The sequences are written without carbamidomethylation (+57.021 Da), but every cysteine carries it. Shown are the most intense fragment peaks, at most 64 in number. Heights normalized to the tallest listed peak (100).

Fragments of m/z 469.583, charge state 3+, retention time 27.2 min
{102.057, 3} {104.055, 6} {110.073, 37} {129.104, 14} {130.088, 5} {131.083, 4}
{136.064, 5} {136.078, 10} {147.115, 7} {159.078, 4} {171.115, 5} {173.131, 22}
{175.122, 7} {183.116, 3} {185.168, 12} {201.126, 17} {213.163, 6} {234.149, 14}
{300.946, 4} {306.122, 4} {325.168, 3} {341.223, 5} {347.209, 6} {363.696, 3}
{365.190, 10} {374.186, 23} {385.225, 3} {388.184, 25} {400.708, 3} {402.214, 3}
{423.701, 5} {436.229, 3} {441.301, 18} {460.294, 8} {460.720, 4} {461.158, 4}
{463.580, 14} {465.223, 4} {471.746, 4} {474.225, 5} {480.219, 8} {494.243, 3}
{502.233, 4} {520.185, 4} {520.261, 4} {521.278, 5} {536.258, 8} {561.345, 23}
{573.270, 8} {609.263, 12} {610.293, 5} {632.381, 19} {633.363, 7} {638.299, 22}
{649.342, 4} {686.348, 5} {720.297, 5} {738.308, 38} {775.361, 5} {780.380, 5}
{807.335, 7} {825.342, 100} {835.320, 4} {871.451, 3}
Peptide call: (pyro)-EGRPSEHATLTAR - 0.35
Annotation: y(1) +R = 175.122, y(3) +TA = 347.209, y(4) +L = 460.294, y(5) +T = 561.345, y(6) +A = 632.381, y(7)++ +H = 385.225, b(3) +(pyro)-EGR = 325.168, b(6) +PSE = 638.299, b(7) +H = 775.361, b(7)++ = 388.184, b(8)++ +A = 423.701, b(9)++ +T = 474.225, b(9)-H2O++ = 465.223, precursor-H2O+++ = 463.580, Imm-E = 102.057, Imm-H = 110.073

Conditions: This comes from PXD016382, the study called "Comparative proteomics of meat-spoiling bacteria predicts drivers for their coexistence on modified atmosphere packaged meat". Sample details: material: bacterial cells; medium: meat simulation medium; time: exponential growth phase. For digestion, trypsin was used. The mass spectrometer used was Q Exactive HF-X, with HCD as the fragmentation method.